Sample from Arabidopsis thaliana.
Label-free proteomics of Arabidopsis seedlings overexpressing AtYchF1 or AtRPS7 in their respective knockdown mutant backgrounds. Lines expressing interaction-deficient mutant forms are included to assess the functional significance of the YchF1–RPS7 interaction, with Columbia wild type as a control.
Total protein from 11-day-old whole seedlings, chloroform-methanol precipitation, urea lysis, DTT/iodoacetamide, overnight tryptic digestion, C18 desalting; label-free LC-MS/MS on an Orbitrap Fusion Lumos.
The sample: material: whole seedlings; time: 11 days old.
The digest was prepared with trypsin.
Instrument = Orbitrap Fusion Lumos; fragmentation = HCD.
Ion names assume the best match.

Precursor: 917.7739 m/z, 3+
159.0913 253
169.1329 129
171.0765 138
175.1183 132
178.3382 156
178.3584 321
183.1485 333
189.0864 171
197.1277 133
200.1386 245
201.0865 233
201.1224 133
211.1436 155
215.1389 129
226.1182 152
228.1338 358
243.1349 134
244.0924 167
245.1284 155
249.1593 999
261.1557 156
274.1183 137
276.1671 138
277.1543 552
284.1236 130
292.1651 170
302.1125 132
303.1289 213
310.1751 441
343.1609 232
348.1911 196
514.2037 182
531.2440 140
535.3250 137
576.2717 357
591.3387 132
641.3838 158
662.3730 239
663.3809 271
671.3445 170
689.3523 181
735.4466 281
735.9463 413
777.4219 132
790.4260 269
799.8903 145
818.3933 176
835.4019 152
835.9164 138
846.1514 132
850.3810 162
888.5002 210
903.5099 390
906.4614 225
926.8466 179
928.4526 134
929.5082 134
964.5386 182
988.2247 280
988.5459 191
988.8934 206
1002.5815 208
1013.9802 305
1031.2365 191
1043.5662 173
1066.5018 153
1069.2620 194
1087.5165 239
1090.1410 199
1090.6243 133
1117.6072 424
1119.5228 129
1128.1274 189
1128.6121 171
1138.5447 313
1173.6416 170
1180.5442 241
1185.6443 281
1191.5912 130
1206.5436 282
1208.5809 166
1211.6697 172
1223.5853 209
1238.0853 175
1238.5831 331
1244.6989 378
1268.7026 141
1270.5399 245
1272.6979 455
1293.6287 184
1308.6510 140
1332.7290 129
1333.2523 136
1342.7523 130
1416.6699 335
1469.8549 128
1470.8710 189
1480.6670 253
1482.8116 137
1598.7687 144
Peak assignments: 159.0913: W immonium, 249.1593: a2, 261.1557: y2, 277.1543: b2, 348.1911: b3, 576.2717: y6, 671.3445: y7-H2O, 689.3523: y7, 799.8903: y14++, 835.4019: y15++, 928.4526: y16++, 1013.9802: y18++, 1087.5165: y19++, 1180.5442: b21-NH3++, 1208.5809: y11, 1238.0853: y22++, 1238.5831: y22++ iso1, 1598.7687: y14
Peptide call: YLAETFGNWASFRPQYMIGSGNNK, 0.90
Calculated monoisotopic mass: 2750.2911 Da; Precursor error: +3.2 ppm; Explained intensity: 23%; Bond coverage: 11 of 23; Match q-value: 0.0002; Stretches of unproven order: Y1-L2, E4-T5, G7-N8, S11-R13, P14-M17, G19-N22, N23-K24